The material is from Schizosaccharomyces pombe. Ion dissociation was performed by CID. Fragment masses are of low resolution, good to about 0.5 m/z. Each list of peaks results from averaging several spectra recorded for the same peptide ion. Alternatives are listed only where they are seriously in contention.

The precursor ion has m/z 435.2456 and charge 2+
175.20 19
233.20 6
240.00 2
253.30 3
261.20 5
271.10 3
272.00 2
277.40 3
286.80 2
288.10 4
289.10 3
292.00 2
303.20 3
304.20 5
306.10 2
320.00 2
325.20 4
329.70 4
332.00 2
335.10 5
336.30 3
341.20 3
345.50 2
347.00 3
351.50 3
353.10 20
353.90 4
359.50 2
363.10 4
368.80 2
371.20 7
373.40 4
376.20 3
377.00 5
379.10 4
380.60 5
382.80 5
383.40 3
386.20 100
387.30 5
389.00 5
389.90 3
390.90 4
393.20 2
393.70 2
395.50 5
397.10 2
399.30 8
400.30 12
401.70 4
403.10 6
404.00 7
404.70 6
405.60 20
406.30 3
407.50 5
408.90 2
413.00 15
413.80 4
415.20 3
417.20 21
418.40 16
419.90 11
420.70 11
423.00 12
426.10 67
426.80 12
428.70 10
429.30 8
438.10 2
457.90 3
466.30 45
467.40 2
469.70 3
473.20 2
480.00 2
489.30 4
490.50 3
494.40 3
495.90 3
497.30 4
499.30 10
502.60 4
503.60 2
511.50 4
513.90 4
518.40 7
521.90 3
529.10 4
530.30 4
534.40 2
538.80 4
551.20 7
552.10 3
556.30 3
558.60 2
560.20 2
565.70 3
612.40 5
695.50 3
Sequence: EQILPNR
Match probability: 0.95
Modified residues: none | Monoisotopic mass: 868.4767 Da | Organism: Schizosaccharomyces pombe | Residues the ladder does not order: E1-Q2, P5-N6
Interpreted peaks: 175.20 is y1, 386.20 is y3, 499.30 is y4, 612.40 is y5, 371.20 is b3, 353.10 is b3-H2O, 466.30 is b4-H2O, 426.10 is precursor-H2O^2+, 387.30 is y3 isotope